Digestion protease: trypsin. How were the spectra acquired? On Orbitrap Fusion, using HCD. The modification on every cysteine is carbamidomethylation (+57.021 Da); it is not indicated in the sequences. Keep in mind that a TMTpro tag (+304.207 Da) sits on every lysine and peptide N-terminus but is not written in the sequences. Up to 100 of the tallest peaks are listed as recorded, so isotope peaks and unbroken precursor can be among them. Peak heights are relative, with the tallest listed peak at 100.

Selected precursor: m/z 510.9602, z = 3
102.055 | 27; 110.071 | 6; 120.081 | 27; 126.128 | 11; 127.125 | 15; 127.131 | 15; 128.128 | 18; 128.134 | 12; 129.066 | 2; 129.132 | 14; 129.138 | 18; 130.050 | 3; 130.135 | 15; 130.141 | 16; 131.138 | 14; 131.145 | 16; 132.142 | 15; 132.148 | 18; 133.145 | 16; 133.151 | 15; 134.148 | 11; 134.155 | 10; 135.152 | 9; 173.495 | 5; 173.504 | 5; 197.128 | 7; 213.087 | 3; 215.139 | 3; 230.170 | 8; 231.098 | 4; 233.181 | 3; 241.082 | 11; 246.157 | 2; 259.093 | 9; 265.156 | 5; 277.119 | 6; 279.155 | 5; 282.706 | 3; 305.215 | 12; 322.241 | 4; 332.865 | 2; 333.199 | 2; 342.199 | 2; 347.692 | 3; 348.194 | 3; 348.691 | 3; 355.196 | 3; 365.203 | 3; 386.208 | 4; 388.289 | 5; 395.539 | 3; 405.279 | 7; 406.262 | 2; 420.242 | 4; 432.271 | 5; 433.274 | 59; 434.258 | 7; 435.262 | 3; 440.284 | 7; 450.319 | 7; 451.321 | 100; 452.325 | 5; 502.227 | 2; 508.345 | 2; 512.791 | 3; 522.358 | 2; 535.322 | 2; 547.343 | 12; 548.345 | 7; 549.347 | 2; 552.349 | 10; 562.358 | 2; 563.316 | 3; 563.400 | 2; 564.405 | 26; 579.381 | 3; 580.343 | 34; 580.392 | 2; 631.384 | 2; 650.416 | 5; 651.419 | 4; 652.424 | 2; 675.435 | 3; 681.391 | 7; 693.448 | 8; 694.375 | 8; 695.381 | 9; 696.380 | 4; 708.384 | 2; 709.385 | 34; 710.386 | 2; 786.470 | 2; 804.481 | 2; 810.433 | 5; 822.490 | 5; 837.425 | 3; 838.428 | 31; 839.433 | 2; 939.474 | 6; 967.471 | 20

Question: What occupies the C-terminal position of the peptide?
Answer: K, that is, lysine.

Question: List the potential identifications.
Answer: EQFEELK (0.99)

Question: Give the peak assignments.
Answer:
102.055,imm E
120.081,imm F
126.128,tag reporter
127.125,tag reporter
127.131,tag reporter
128.128,tag reporter
128.134,tag reporter
129.132,tag reporter
129.138,tag reporter
130.135,tag reporter
130.141,tag reporter
131.138,tag reporter
131.145,tag reporter
132.142,tag reporter
132.148,tag reporter
133.145,tag reporter
133.151,tag reporter
134.148,tag reporter
134.155,tag reporter
135.152,tag reporter
231.098,internal-EE-CO
241.082,internal-EE-H2O
259.093,internal-EE
277.119,internal-FE
282.706,y2++
305.215,tag ion
406.262,a1+
434.258,b1+
435.262,b1+ isotope
451.321,y1+
452.325,y1+ isotope
564.405,y2+
675.435,y3-H2O+
681.391,a3+
693.448,y3+
709.385,b3+
710.386,b3+ isotope
804.481,y4-H2O+
810.433,a4+
822.490,y4+
838.428,b4+
839.433,b4+ isotope
939.474,a5+
967.471,b5+

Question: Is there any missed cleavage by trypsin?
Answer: There are none.

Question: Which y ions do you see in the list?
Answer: y1, y2, y3 and y4.

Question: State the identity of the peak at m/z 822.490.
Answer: mz=822.490; ion=y4+; description=the last 4 residues (EELK), charge 1+

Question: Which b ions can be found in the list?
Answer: b1, b3, b4 and b5.